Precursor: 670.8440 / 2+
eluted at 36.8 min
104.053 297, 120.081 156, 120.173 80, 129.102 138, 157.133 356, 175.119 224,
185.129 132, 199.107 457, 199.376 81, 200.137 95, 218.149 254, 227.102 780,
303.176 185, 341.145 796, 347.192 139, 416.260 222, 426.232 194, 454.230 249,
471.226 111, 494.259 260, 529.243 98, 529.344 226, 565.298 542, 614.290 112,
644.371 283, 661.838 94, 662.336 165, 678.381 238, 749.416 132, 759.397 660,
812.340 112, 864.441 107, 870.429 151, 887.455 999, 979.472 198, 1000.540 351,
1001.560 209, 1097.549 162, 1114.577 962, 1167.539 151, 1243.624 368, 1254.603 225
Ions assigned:
175.12 → y1 +R
303.18 → y2 +Q
416.26 → y3 +I
529.34 → y4 +I
644.37 → y5 +D
759.40 → y6 +D
887.46 → y7 +Q
1000.54 → y8 +L
1114.58 → y9 +N
1243.62 → y10 +E
227.10 → b2 +PE
341.15 → b3 +N
454.23 → b4 +L
812.34 → b7 +QDD
870.43 → y7-17
1097.55 → y9-17
199.11 → a2
426.23 → a4
661.84 → parent-18(2+)
Leading candidate: PENLQDDIIQR
Posterior probability: 99%
Theoretical neutral mass: 1339.6732 Da | Precursor error: +0.2 ppm | Share of listed intensity explained: 64% | Backbone bonds with an ion: 10 of 10 | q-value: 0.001 | Source protein: Glutamate decarboxylase (CPZ25_017700, A0A4P9CDW7) | Residues: 413-423 | Measured neutral mass: 1339.673 Da | Specificity: one end was not made by the enzyme | Order not fixed by the main ion series: none

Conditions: Sample from Eubacterium maltosivorans. Cell pellets were sonicated, reduced (DTT), denatured (urea), alkylated (acrylamide), cleaned up by PAC on speedbeads, trypsin-digested overnight; peptides analysed by nanoLC-MS/MS on an Orbitrap Exploris 480. Sample details: material: cells; medium: basal medium with 2.5 g/L peptone and 2.5 g/L yeast extract; treatment: carnitine; dose: 20 mM; time: late exponential phase. The proteins were cleaved with trypsin. Peptides were fragmented with HCD and the spectra were recorded on Orbitrap Exploris 480.